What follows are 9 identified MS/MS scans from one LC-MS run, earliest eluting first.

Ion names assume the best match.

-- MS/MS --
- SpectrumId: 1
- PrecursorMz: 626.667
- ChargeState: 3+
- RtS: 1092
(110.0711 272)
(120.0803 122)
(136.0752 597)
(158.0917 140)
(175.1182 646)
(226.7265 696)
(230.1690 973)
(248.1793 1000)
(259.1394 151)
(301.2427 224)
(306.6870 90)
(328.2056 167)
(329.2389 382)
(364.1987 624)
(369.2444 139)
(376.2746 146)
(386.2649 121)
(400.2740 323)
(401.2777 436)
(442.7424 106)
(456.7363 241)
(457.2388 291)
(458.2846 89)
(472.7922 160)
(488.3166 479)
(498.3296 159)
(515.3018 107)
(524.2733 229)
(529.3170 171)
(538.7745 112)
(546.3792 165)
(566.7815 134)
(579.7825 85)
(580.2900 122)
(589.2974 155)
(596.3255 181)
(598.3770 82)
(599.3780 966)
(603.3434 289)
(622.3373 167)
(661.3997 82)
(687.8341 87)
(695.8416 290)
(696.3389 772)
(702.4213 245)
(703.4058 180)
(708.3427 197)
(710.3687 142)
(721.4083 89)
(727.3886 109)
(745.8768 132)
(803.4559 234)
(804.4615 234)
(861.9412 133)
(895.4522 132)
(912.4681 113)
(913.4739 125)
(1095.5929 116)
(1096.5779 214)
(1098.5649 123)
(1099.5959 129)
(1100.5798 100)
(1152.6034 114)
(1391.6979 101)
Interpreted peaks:
- y1 +R, 175.1182
- y4 +VLT, 488.3166
- y5 +D, 603.3434
- y7 +TV, 803.4559
- b1 +(tmt)-R, 386.2649
- b3(2+) +PE, 306.6870
- b4 +D, 727.3886
- b4(2+), 364.1987
- b6 +AN, 912.4681
- b6(2+), 456.7363
- b10(2+), 695.8416
- y1-17, 158.0917
- y2-17, 259.1394
- b4-17, 710.3687
- b6-17, 895.4522
- b8-18(2+), 579.7825
- immonium Y, 136.0752
- intact tag, 230.1690
- b8-18(2+) 13C, 580.2900
- y7 13C, 804.4615
- b6 13C, 913.4739
What it could be:
1. (tmt)-RPEDANYTVDVLTR, near certain, 99%
Molecular formula: C78[13C]4H133N22[15N]O27; Bonds covered: 8 of 13

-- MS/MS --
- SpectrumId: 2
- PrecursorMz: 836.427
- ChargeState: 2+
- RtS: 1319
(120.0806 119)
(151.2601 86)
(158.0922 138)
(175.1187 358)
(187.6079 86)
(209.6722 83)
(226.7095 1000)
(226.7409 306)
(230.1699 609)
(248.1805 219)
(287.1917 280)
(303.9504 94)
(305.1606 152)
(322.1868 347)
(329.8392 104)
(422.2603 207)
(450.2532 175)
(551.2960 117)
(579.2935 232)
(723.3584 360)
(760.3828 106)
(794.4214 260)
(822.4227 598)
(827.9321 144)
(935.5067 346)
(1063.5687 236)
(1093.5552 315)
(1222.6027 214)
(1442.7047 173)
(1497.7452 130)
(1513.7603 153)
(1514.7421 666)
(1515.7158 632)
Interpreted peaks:
- y1 +R, 175.1187
- y2 +F, 322.1868
- y10, 1093.5552
- y11 +E, 1222.6027
- b1 +(tmt)-G, 287.1917
- b2 +Y, 450.2532
- b3 +E, 579.2935
- b5 +SG, 723.3584
- b6 +V, 822.4227
- b7 +I, 935.5067
- b8 +Q, 1063.5687
- b12, 1497.7452
- y1-17, 158.0922
- y2-17, 305.1606
- a2, 422.2603
- a3, 551.2960
- a6, 794.4214
- prec-17(2+), 827.9321
- immonium F, 120.0806
- intact tag, 230.1699
What it could be:
1. (tmt)-GYESGVIQASEFR, near certain, 99%
Molecular formula: C71[13C]4H115N18[15N]O24; Bonds covered: 9 of 12

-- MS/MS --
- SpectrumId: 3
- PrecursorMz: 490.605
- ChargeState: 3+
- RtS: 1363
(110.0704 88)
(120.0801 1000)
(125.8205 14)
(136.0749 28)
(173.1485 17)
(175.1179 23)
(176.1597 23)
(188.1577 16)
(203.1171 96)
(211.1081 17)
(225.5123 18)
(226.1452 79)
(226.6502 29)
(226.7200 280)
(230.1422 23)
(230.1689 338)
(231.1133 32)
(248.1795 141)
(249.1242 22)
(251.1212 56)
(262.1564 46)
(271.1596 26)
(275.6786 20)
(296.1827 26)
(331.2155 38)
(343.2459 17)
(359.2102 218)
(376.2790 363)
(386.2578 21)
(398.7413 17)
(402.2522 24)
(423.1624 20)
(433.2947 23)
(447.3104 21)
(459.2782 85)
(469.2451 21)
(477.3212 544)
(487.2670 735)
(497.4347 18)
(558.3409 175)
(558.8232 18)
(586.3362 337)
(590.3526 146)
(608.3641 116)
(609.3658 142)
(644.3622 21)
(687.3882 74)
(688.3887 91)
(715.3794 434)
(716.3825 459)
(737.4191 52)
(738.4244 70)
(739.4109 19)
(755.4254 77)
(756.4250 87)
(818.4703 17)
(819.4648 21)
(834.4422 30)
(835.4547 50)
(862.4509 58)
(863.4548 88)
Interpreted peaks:
- y1 +K(tmt), 376.2790
- y2 +T, 477.3212
- y3 +M, 608.3641
- y4 +F, 755.4254
- b1 +(tmt)-E, 359.2102
- b2 +Q, 487.2670
- b3 +V, 586.3362
- b4 +E, 715.3794
- b5 +F, 862.4509
- y3-18, 590.3526
- y4-18, 737.4191
- b2-18, 469.2451
- a1, 331.2155
- a2, 459.2782
- a3, 558.3409
- a4, 687.3882
- a5, 834.4422
- immonium F, 120.0801
- intact tag, 230.1689
What it could be:
1. (tmt)-EQVEFMTK(tmt), near certain, 99%
Molecular formula: C60[13C]8H110N12[15N]2O19S; Bonds covered: 7 of 7

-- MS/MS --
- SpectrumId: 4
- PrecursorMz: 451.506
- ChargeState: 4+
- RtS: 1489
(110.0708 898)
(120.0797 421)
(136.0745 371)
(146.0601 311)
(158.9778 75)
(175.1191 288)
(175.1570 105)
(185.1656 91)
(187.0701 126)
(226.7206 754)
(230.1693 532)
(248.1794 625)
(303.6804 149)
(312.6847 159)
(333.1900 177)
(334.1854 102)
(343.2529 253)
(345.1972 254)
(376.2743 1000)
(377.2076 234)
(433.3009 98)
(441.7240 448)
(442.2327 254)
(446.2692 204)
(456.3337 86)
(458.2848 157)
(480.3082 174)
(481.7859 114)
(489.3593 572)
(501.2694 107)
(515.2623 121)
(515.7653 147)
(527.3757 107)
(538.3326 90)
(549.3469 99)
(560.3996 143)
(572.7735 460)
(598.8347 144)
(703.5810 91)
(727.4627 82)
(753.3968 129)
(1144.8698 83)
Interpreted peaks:
- y1 +K(tmt), 376.2743
- y2 +L, 489.3593
- y3 +A, 560.3996
- b1 +(tmt)-I, 343.2529
- b2 +H, 480.3082
- b4(2+) +SG, 312.6847
- b5 +E, 753.3968
- b5(2+), 377.2076
- b6(2+) +E, 441.7240
- b7(2+) +F, 515.2623
- b8(2+) +D, 572.7735
- b4-18(2+), 303.6804
- internal GE, 187.0701
- immonium H, 110.0708
- immonium F, 120.0797
- intact tag, 230.1693
- b6(2+) 13C, 442.2327
- b7(2+) 13C, 515.7653
What it could be:
1. (tmt)-IHSGEEFDVALK(tmt), near certain, 99%
Molecular formula: C76[13C]8H133N17[15N]2O24; Bonds covered: 10 of 11

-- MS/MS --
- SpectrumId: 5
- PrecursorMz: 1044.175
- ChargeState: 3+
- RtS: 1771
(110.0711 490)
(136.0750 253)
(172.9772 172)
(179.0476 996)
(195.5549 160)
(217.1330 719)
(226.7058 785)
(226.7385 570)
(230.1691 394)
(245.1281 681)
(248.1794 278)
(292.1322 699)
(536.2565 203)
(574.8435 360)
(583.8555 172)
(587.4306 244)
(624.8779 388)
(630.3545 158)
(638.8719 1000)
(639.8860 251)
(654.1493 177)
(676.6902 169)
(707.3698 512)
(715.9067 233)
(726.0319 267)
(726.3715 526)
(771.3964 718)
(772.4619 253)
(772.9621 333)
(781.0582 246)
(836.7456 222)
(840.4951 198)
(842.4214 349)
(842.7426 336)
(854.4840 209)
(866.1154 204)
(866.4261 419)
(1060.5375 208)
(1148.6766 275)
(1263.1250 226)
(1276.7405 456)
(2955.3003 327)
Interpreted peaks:
- y1 +C(cam), 179.0476
- y2 +I, 292.1322
- y4 +PF, 536.2565
- b1 +(tmt)-K(tmt), 587.4306
- b6, 1148.6766
- b6(2+), 574.8435
- b7 +Q, 1276.7405
- b7(2+), 638.8719
- b9(2+) +PG, 715.9067
- b10(2+) +L, 772.4619
- b7-17(2+), 630.3545
- immonium H, 110.0711
- immonium Y, 136.0750
- intact tag, 230.1691
- b10(2+) 13C, 772.9621
What it could be:
1. (tmt)-K(tmt)QGFTQQPGLYC(cam)HDGYANAPFIC(cam), very likely, 90%
Molecular formula: C135[13C]8H210N34[15N]2O39S2; Bonds covered: 8 of 22

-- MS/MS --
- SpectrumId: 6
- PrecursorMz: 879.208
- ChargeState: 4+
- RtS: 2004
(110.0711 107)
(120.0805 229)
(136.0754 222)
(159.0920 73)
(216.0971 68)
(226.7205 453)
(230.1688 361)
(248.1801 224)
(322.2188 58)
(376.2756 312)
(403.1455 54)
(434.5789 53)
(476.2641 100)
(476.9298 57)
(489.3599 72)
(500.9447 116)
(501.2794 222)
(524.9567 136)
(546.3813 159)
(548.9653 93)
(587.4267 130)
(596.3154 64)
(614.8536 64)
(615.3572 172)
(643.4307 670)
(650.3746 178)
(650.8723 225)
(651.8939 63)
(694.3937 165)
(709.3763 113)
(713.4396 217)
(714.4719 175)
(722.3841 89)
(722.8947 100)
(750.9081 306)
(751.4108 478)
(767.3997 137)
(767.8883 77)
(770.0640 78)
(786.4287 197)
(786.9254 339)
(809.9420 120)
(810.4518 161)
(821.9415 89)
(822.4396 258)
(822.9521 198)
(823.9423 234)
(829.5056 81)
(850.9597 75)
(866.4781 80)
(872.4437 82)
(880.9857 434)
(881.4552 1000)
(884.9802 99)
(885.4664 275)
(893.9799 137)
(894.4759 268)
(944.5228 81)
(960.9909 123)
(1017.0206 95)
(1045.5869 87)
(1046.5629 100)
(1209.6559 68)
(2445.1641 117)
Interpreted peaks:
- y1 +K(tmt), 376.2756
- y2 +L, 489.3599
- y3 +G, 546.3813
- y4 +P, 643.4307
- y4(2+), 322.2188
- y5 +A, 714.4719
- y6 +D, 829.5056
- y7 +D, 944.5228
- y8 +T, 1045.5869
- b1 +(tmt)-K(tmt), 587.4267
- b10(2+), 614.8536
- b11(2+) +A, 650.3746
- b14(2+) +SGG, 750.9081
- b15(2+) +A, 786.4287
- b16(2+) +A, 821.9415
- b18(2+) +GS, 893.9799
- y9-17(2+), 596.3154
- b18-18(2+), 884.9802
- b18-17(2+), 885.4664
- internal SGA, 216.0971
- internal TDDA, 403.1455
- immonium F, 120.0805
- immonium Y, 136.0754
- intact tag, 230.1688
- b11(2+) 13C, 650.8723
- b14(2+) 13C, 751.4108
- b15(2+) 13C, 786.9254
- b18(2+) 13C, 894.4759
What it could be:
1. (tmt)-K(tmt)PTSGAGGGGASGGAAGSMLQFYTDDAPGLK(tmt), near certain, 99%
Molecular formula: C144[13C]12H248N37[15N]3O49S; Bonds covered: 15 of 30

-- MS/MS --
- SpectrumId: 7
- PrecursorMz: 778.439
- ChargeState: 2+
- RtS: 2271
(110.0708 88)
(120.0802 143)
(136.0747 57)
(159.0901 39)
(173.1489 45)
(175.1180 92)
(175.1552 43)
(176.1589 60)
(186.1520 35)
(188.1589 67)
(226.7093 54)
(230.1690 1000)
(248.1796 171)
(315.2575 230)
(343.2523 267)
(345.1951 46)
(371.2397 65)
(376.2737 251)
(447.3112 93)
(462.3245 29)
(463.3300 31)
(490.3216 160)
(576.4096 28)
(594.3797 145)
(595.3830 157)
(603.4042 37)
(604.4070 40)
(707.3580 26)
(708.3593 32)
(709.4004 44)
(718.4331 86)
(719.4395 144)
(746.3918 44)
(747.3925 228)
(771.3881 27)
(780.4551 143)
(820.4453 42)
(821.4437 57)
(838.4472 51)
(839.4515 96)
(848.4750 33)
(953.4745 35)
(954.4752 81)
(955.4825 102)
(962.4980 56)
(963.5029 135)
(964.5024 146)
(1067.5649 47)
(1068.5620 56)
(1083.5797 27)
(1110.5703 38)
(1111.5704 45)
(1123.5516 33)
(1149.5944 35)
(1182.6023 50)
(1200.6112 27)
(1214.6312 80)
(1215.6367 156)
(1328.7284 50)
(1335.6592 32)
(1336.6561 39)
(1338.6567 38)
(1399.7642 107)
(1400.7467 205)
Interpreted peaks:
- y1 +K(tmt), 376.2737
- y2 +A, 447.3112
- y3 +F, 594.3797
- y4 +D, 709.4004
- y5 +E, 838.4472
- y6 +D, 953.4745
- b1 +(tmt)-I, 343.2523
- b2 +F, 490.3216
- b3 +I, 603.4042
- b4 +D, 718.4331
- b6 +ED, 962.4980
- a1, 315.2575
- a2, 462.3245
- immonium F, 120.0802
- intact tag, 230.1690
What it could be:
1. (tmt)-IFIDEDFAK(tmt), near certain, 99%
Molecular formula: C68[13C]8H116N12[15N]2O20; Bonds covered: 8 of 8

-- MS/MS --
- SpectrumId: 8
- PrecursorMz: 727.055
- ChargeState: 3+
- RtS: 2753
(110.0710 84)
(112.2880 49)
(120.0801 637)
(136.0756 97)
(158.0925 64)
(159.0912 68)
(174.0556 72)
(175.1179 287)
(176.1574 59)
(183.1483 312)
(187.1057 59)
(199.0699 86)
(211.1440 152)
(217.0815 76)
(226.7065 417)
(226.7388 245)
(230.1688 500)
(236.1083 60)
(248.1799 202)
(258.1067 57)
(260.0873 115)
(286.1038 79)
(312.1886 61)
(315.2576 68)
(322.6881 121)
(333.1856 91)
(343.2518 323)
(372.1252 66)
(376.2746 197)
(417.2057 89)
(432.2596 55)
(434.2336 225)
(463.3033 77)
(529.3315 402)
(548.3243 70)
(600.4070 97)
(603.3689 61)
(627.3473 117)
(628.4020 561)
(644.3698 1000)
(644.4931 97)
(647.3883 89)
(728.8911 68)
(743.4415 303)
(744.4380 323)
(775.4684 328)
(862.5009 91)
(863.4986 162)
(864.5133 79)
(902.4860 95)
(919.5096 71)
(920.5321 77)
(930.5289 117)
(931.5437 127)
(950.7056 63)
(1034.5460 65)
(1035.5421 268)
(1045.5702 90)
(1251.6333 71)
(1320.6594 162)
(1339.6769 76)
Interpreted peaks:
- y1 +R, 175.1179
- y3 +GT, 333.1856
- y4 +T, 434.2336
- y6 +PI, 644.3698
- y6(2+), 322.6881
- y7 +V, 743.4415
- b1 +(tmt)-I, 343.2518
- b2 +W, 529.3315
- b3 +V, 628.4020
- b4 +F, 775.4684
- b5 +S, 862.5009
- b6 +G, 919.5096
- b7 +D, 1034.5460
- y1-17, 158.0925
- y4-17, 417.2057
- y6-17, 627.3473
- a1, 315.2576
- a3, 600.4070
- internal PI-28, 183.1483
- internal SV, 187.1057
- internal DT-18, 199.0699
- internal PI, 211.1440
- internal DT, 217.0815
- internal SGD, 260.0873
- internal PIT, 312.1886
- immonium F, 120.0801
- immonium W, 159.0912
- intact tag, 230.1688
What it could be:
1. (tmt)-IWVFSGDTDSVVPITGTR, near certain, 99%
Molecular formula: C96[13C]4H156N23[15N]O30; Bonds covered: 12 of 17

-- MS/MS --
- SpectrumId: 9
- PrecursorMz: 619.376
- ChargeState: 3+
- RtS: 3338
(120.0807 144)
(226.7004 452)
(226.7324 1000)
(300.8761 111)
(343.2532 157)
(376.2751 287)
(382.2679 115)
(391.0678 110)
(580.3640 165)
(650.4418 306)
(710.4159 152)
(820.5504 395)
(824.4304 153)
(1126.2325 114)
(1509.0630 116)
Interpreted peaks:
- y1 +K(tmt), 376.2751
- y3 +GF, 580.3640
- y5 +DE, 824.4304
- b1 +(tmt)-I, 343.2532
- b4 +PPI, 650.4418
- b6 +IG, 820.5504
- immonium F, 120.0807
What it could be:
1. (tmt)-IPPIIGLVDEGFK(tmt), near certain, 99%
Molecular formula: C83[13C]8H148N16[15N]2O22; Bonds covered: 6 of 12

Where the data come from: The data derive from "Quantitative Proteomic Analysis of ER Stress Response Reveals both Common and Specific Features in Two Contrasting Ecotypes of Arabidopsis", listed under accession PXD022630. Sample organism: Arabidopsis thaliana. Whole 9-day-old seedlings treated 12 h with 5 µg/mL tunicamycin or untreated; urea lysis, TCA precipitation, trypsin digestion, TMT labelling, high-pH reverse-phase fractionation, nanoLC-MS/MS on Q Exactive Plus. Conditions of this sample: material: whole seedlings. Protease: trypsin. The peptide ions were fragmented by HCD.